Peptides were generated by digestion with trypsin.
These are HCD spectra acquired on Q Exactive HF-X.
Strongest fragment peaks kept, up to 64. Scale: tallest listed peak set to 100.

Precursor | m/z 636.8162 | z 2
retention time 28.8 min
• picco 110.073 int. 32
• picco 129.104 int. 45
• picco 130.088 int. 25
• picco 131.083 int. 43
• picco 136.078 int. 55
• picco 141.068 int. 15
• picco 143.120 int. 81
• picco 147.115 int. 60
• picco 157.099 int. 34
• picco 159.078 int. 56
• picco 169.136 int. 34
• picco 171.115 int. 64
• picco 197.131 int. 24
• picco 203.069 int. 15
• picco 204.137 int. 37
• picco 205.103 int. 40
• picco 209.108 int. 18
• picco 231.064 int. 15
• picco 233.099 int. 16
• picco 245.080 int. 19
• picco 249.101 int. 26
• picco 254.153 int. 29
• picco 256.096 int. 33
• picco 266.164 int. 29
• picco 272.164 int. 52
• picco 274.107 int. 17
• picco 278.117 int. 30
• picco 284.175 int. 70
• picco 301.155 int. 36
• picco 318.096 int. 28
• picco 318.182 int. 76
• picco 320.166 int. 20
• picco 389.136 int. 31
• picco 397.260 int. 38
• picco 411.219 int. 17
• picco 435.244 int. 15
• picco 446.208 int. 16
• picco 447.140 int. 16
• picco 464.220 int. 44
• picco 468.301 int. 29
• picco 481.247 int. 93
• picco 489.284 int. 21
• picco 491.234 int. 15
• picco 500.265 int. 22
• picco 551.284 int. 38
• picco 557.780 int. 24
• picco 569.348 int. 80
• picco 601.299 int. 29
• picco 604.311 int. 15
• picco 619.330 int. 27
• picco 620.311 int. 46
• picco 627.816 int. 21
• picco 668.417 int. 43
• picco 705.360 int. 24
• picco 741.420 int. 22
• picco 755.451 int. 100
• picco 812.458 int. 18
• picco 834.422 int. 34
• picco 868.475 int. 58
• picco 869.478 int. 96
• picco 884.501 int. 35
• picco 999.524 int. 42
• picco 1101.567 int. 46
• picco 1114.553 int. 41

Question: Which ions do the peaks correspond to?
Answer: 110.073: imm H, 129.104: y1-H2O, 130.088: y1-NH3, 131.083: a2, 141.068: b2-H2O, 147.115: y1, 159.078: b2, 254.153: internal VTA-H2O, 256.096: b3-H2O, 266.164: y2-H2O, 272.164: internal VTA, 274.107: b3, 284.175: y2, 318.096: internal SDD, 389.136: b4, 397.260: y3, 447.140: internal SDDE, 468.301: y4, 500.265: y9^2, 557.780: y10^2, 569.348: y5, 601.299: y11^2, 627.816: precursor-H2O^2, 668.417: y6, 755.451: y7, 884.501: y8, 999.524: y9, 1114.553: y10

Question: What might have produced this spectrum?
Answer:
  ASDDESVTALHK: 0.99